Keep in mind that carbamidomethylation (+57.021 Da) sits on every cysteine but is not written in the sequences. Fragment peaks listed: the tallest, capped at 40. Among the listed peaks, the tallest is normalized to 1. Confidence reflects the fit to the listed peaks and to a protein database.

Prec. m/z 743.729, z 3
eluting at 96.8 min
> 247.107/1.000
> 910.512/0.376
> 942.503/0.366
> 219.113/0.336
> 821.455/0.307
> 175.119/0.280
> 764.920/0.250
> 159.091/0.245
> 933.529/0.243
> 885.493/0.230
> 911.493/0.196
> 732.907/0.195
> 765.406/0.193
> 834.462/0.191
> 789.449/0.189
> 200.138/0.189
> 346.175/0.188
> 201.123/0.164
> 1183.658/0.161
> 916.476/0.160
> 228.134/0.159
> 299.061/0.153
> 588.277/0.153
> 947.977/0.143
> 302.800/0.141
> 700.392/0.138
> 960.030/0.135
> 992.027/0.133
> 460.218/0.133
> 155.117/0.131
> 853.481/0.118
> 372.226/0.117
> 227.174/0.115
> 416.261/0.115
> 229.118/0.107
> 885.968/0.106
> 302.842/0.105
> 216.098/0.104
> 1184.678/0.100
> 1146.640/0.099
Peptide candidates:
1) (+26)-YGVNQLEEM(ox)LRPLVEAGLR [outside chance, 30%]
2) (+26)-YGVNQLEEMLRP(ox)LVEAGLR [outside chance, 5%]
Observed mass: 2228.165 Da
Matched peaks for the first candidate: 175.119 -> y1; 201.123 -> int VE-CO; 219.113 -> a2; 229.118 -> int VE; 247.107 -> b2; 346.175 -> b3; 416.261 -> y4; 460.218 -> b4; 588.277 -> b5; 700.392 -> y12++; 732.907 -> y13-CH4SO++; 764.920 -> y13++; 789.449 -> y14-CH4SO++; 821.455 -> y14++; 853.481 -> y15-CH4SO++; 885.493 -> y15++; 942.503 -> y16++; 992.027 -> y17++

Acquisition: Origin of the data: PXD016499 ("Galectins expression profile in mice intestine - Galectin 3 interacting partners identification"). This one is from Mus musculus. Conditions of this sample: strain: C57BL/6; material: jejunum enterocytes. Digestion enzyme: trypsin. Dissociation method: HCD.